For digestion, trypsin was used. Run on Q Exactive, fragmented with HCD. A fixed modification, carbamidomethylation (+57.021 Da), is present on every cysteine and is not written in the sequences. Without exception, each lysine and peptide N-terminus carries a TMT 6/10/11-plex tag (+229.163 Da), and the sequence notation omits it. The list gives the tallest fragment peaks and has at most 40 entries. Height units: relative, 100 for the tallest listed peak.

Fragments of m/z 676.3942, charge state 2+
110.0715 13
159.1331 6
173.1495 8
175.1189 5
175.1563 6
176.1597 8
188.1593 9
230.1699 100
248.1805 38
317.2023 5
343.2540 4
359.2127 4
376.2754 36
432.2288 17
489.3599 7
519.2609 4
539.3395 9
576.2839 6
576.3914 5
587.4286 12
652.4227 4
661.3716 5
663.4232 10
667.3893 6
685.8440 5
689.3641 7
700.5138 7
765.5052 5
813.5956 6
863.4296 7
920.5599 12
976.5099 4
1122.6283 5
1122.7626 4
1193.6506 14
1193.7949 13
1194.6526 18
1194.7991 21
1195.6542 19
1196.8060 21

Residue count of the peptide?
Number of residues: 9.

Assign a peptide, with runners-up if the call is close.
SDSGISSIK
Reliability: high

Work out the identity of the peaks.
230.1699 cleaved tag; 376.2754 y1; 432.2288 b2; 920.5599 y7; 663.4232 y4; 863.4296 b7; 489.3599 y2; 689.3641 b5; 667.3893 precursor-18^2; 576.2839 b4; 576.3914 y3; 661.3716 a5; 317.2023 b1; 976.5099 b8; 519.2609 b3

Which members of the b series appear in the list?
b1, b2, b3, b4, b5, b7 and b8.